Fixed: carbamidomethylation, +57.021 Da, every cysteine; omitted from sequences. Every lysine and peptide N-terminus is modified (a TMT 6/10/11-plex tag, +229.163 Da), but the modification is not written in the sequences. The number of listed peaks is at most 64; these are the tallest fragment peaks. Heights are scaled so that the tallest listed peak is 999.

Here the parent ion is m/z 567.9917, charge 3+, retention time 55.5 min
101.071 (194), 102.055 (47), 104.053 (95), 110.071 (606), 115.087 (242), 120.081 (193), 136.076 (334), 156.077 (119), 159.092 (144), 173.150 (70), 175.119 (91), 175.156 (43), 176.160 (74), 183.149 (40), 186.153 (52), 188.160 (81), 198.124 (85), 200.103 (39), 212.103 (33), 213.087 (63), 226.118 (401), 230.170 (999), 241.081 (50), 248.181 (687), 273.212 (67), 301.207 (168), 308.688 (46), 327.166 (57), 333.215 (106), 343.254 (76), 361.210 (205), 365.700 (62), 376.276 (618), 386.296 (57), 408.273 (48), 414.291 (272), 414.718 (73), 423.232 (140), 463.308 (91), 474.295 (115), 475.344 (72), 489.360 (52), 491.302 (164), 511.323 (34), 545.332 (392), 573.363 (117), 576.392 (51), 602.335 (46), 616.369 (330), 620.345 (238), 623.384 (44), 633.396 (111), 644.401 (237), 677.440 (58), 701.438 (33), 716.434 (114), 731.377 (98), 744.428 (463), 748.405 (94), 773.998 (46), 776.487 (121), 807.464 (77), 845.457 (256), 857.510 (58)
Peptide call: AIMAQLPQEDK (99%)
Modified residues: only the fixed ones | Formula: C69[13C]8H130N16[15N]2O22S | Theoretical neutral mass: 1700.9537 Da | Error: -0.2 ppm | Share of listed intensity explained: 49% | Bond coverage: 10 of 10 | Protein's organism: Oreochromis niloticus | Residues whose order the peaks leave open: none
Explained peaks:
  376.276 y1
  491.302 y2
  620.345 y3
  748.405 y4
  845.457 y5
  423.232 y5(2+)
  301.207 b1
  414.291 b2
  545.332 b3
  616.369 b4
  744.428 b5
  857.510 b6
  602.335 y3-H2O
  731.377 y4-NH3
  365.700 y4-H2O(2+)
  414.718 y5-NH3(2+)
  273.212 a1
  386.296 a2
  716.434 a5
  101.071 Q immonium
  102.055 E immonium
  104.053 M immonium
  230.170 cleaved tag

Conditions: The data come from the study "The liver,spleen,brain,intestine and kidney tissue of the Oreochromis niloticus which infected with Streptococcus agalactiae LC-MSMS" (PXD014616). The sample comes from Oreochromis niloticus niloticus. Recorded for this sample: fraction: 10. For digestion, trypsin was used. Fragmentation: HCD; instrument: Q Exactive.